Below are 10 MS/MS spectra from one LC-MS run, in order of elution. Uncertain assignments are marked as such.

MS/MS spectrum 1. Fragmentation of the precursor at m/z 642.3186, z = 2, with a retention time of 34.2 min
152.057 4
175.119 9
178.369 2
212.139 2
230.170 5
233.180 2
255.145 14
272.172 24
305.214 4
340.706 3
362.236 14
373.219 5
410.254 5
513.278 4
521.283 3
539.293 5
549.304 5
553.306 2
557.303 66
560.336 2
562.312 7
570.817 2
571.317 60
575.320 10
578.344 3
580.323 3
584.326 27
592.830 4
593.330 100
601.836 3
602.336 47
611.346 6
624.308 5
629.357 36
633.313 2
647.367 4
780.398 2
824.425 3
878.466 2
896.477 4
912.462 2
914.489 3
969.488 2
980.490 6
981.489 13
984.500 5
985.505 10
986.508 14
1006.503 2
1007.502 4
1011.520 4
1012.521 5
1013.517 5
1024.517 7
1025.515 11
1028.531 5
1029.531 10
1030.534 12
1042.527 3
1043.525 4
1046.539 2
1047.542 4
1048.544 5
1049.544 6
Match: [+304.2071]-GPTS[+79.9663]PSTPR
How sure: confident, 98%
Ion assignments: 593.330: precursor-H3PO4^2; 557.303: y5; 629.357: b4-H3PO4; 272.172: y2; 362.236: b1; 255.145: y2-NH3; 175.119: y1; 373.219: y3; 539.293: y5-H2O; 305.214: whole tag; 914.489: b7-H3PO4; 824.425: y8-H3PO4; 560.336: b3; 633.313: precursor-H2O^2

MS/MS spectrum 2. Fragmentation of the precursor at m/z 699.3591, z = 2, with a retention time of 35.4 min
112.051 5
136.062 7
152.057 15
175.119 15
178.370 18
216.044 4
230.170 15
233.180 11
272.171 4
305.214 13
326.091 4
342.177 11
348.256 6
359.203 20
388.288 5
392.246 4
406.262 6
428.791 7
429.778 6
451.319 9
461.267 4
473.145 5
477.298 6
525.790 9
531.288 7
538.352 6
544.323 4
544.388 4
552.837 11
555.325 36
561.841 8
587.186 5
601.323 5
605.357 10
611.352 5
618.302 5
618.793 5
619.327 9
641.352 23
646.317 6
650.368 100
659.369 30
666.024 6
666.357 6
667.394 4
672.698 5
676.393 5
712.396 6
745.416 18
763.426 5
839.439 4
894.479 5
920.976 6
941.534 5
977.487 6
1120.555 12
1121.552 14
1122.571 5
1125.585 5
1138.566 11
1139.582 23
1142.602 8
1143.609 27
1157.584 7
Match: [+304.2071]-TAQAS[+79.9663]PVPSR
How sure: confident, 99%
Ion assignments: 650.368: precursor-H3PO4^2; 555.325: y5; 659.369: b4-NH3; 359.203: y3; 745.416: b5-H3PO4; 175.119: y1; 305.214: whole tag; 342.177: y3-NH3; 605.357: b3; 406.262: b1; 477.298: b2; 676.393: b4; 941.534: b7-H3PO4; 894.479: y9-H3PO4

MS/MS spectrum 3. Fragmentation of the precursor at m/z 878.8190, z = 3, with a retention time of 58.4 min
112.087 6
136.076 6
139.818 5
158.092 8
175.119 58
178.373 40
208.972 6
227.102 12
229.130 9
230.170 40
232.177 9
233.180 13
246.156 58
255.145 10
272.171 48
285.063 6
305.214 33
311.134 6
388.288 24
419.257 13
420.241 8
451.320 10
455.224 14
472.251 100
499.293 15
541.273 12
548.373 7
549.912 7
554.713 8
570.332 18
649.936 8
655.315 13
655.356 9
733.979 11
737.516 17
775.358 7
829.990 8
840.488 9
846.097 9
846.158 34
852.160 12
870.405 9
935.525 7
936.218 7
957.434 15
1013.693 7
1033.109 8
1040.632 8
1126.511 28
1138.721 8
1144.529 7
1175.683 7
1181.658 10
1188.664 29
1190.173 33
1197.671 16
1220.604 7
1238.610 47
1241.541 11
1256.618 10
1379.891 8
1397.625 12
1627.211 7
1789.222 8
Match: [+304.2071]-K[+304.2071]K[+304.2071]EPAISSQNS[+79.9663]PEAR
How sure: confident, 99%
Ion assignments: 472.251: y4; 175.119: y1; 246.156: y2; 1238.610: y12-H3PO4; 846.158: precursor-H3PO4^3; 305.214: whole tag; 737.516: b1; 957.434: y9-H3PO4; 455.224: y4-NH3; 655.315: y6-H3PO4; 227.102: int(EP); 541.273: y5-H3PO4; 733.979: b5^2; 229.130: y2-NH3; 870.405: y8-H3PO4; 649.936: b3^2; 158.092: y1-NH3; 1033.109: b11-H3PO4^2; 112.087: R-NH3 immonium

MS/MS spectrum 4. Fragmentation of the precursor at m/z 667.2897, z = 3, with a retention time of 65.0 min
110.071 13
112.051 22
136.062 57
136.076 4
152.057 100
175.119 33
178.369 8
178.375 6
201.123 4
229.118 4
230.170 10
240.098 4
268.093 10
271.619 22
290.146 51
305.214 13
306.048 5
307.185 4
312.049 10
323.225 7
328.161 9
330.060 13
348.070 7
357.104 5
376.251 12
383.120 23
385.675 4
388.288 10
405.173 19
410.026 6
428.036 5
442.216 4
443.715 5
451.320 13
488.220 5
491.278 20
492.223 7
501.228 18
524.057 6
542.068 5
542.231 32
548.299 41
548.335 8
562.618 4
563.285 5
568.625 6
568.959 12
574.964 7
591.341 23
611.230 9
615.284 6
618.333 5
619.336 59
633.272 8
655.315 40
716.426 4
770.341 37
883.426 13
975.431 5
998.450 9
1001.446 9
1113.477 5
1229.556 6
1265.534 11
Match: [+304.2071]-ADGATS[+79.9663]DDLDLHDDR
How sure: fairly confident, 85%
Not ruled out: [+304.2071]-ADGAT[+79.9663]SDDLDLHDDR (doubtful, 10%)
Ion assignments, taking the likeliest candidate: 619.336: b4; 290.146: y2; 548.299: b3; 655.315: y5; 770.341: y6; 175.119: y1; 542.231: y4; 591.341: a4; 271.619: y4^2; 491.278: b2; 405.173: y3; 110.071: H immonium; 305.214: whole tag; 883.426: y7; 376.251: b1; 998.450: y8; 328.161: y5^2; 1113.477: y9; 201.123: int(DL-CO); 229.118: int(DL); 385.675: y6^2; 442.216: y7^2

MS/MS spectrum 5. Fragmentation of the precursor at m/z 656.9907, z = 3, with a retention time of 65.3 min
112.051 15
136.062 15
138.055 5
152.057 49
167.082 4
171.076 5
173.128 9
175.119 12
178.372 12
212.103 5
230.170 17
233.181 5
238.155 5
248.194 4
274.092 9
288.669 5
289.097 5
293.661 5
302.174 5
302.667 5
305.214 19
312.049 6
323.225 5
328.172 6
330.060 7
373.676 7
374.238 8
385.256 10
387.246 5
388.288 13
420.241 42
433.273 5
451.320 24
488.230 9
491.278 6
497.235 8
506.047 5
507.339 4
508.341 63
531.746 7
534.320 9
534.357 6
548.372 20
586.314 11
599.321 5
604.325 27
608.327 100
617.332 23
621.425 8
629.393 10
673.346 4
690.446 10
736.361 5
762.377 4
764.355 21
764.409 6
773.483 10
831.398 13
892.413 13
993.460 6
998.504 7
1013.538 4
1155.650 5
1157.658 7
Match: [+304.2071]-DPSC[+57.0215]QTS[+79.9663]TSLGK[+304.2071]
How sure: tentative, 45%
Not ruled out: [+304.2071]-DPSC[+57.0215]QTSTS[+79.9663]LGK[+304.2071] (tentative, 45%); [+304.2071]-DPSC[+57.0215]QTST[+79.9663]SLGK[+304.2071] (doubtful, 5%)
Ion assignments, taking the likeliest candidate: 508.341: y2; 420.241: b1; 604.325: b3; 451.320: y1; 764.355: b4; 305.214: whole tag; 892.413: b5; 586.314: b3-H2O; 690.446: y4-H2O; 621.425: y3; 993.460: b6; 736.361: a4

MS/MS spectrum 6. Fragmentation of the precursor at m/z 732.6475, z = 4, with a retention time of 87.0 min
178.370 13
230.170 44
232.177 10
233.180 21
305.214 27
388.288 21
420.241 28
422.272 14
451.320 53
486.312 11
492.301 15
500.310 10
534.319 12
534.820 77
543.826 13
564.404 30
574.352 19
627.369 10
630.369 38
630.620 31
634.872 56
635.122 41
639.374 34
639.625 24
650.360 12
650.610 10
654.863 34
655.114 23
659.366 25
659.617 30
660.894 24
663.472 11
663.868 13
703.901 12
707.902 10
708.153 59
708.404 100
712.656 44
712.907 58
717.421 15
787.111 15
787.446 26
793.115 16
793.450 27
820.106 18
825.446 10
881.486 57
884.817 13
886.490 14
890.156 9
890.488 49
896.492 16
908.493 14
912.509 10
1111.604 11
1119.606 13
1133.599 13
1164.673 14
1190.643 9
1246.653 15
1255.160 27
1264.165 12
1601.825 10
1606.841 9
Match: [+304.2071]-DK[+304.2071]FS[+79.9663]PTQDRPESSTVLK[+304.2071]
How sure: confident, 98%
Ion assignments: 708.404: precursor-H3PO4^4+i; 534.820: b4-H3PO4^2; 708.153: precursor-H3PO4^4; 881.486: y13^2; 451.320: y1; 564.404: y2; 420.241: b1; 305.214: whole tag; 660.894: y9^2; 1164.673: y8; 1133.599: b15-H3PO4^2; 534.319: y7^2; 663.472: y3; 500.310: b3^2

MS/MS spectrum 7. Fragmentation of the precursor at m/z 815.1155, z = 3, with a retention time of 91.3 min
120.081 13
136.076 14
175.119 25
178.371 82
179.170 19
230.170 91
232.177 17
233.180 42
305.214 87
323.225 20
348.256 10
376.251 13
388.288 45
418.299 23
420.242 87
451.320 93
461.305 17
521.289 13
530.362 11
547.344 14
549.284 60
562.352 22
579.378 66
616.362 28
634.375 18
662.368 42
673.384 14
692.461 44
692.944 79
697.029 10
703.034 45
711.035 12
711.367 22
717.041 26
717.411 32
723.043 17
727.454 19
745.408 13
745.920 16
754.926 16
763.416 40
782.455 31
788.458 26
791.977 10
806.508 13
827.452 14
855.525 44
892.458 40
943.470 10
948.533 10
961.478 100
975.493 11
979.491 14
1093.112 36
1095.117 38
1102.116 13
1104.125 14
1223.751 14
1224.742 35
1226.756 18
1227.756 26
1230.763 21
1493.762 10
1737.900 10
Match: [+304.2071]-DELTES[+79.9663]PK[+304.2071]YIQK[+304.2071]
How sure: confident, 99%
Ion assignments: 961.478: b6-H3PO4; 451.320: y1; 305.214: whole tag; 420.242: b1; 692.944: y6^2; 579.378: y2; 549.284: b2; 855.525: y4; 692.461: y3; 662.368: b3; 763.416: b4; 892.458: b5; 782.455: precursor-H3PO4^3; 562.352: y2-NH3; 727.454: y7-H3PO4^2; 634.375: a3; 745.920: b8-H3PO4^2; 136.076: Y immonium; 827.452: b9-H3PO4^2; 521.289: a2; 806.508: int(PK[+304.2071]YI); 745.408: b4-H2O; 530.362: int(PK[+304.2071]); 791.977: y8-H3PO4^2

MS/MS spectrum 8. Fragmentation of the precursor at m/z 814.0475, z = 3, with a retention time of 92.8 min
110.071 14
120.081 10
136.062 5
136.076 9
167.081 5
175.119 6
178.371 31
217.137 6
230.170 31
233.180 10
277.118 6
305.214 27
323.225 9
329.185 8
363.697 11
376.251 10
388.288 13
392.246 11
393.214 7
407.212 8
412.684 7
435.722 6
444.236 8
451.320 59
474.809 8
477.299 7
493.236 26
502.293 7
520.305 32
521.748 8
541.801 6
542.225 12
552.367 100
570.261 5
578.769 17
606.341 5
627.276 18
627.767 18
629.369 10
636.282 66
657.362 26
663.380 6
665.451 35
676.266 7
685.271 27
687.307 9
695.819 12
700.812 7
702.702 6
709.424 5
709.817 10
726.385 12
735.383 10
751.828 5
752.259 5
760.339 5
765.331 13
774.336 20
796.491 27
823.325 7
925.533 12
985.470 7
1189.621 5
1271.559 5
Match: [+304.2071]-SQHS[+79.9663]SGNGNDFEMITK[+304.2071]
How sure: fairly confident, 85%
Ion assignments: 552.367: y2; 451.320: y1; 665.451: y3; 520.305: b2; 796.491: y4; 305.214: whole tag; 657.362: b3; 110.071: H immonium; 925.533: y5; 726.385: b4-H3PO4; 363.697: b4-H3PO4^2; 392.246: b1; 629.369: a3; 120.081: F immonium; 329.185: b3^2; 407.212: b5-H3PO4^2; 412.684: b4^2; 502.293: b2-H2O; 676.266: b10-NH3^2; 277.118: int(FE); 435.722: b6-H3PO4^2

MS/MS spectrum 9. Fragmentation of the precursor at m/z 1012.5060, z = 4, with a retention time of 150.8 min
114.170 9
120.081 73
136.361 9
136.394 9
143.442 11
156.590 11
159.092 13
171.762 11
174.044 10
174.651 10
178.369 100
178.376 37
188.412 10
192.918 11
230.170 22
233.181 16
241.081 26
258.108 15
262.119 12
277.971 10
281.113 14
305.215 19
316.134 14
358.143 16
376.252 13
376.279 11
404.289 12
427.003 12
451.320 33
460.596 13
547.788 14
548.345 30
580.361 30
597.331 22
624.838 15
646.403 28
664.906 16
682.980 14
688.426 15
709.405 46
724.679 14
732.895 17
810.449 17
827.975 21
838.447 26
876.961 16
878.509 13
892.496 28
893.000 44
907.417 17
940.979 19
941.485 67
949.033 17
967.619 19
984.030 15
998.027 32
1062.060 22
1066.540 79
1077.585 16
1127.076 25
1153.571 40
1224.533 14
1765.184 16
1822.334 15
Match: [+304.2071]-FK[+304.2071]T[+79.9663]QPVTFDEIQEVEEEGVSPMEEEK[+304.2071]
How sure: confident, 99%
Ion assignments: 1066.540: y6; 120.081: F immonium; 941.485: b10^2; 709.405: y3; 893.000: b10-H3PO4^2+i; 1153.571: y7; 451.320: y1; 998.027: b11^2; 548.345: b4-H3PO4^2; 580.361: y2; 646.403: b6-H3PO4^2; 892.496: b10-H3PO4^2; 838.447: y4; 597.331: b4^2; 1062.060: b12^2; 827.975: b9-H3PO4^2; 967.619: b3-H3PO4; 305.215: whole tag; 949.033: b11-H3PO4^2; 810.449: b8-H2O^2; 876.961: b9^2; 1077.585: b13-H3PO4^2; 358.143: int(PME); 258.108: int(QE); 316.134: int(SPM)

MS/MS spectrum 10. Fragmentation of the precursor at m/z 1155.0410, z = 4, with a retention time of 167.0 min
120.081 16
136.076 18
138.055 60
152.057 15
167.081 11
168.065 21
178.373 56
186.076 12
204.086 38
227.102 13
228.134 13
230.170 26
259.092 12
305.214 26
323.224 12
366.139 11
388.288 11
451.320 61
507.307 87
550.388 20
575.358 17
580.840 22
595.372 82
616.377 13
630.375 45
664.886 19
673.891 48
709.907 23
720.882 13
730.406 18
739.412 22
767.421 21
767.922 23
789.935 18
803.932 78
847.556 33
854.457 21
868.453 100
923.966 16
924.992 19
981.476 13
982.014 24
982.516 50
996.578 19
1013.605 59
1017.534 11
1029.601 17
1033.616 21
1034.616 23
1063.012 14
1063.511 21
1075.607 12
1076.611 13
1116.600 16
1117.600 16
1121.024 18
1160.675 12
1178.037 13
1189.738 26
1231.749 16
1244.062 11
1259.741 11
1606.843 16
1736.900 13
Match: [+304.2071]-NRPLLDFVSMEELNAMDDYDS[+79.9663]EDDNDWRPTVVK[+304.2071]
How sure: confident, 98%
Ion assignments: 868.453: b12^2; 507.307: b6^2; 595.372: y7^2; 803.932: b11^2; 451.320: y1; 1013.605: b6; 982.516: b14^2+i; 673.891: b9^2; 630.375: b8^2; 847.556: y5; 1189.738: y7; 305.214: whole tag; 982.014: b14^2; 767.922: y10^2+i; 709.907: y9^2; 580.840: b7^2; 739.412: b10^2; 1063.511: y15-H3PO4^2+i; 767.421: y10^2; 550.388: y2; 996.578: b6-NH3; 924.992: b13^2; 664.886: b9-H2O^2; 136.076: Y immonium; 730.406: b10-H2O^2; 575.358: b2; 923.966: y13-H3PO4^2; 1231.749: a8; 1606.843: b11; 120.081: F immonium; 1063.012: y15-H3PO4^2; 1178.037: y17-H3PO4^2; 228.134: int(LN); 981.476: y14-H3PO4^2; 1160.675: b7; 259.092: int(EE); 1259.741: b8; 1017.534: b15^2

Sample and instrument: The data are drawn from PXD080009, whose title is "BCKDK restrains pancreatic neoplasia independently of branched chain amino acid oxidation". The specimen is from Mus musculus. Recorded for this sample: material: pancreas tissue; extract: phosphopeptide enrichment (Fe-NTA). Digestion of the proteins employed trypsin. Spectra were recorded on Orbitrap Fusion Lumos using HCD fragmentation.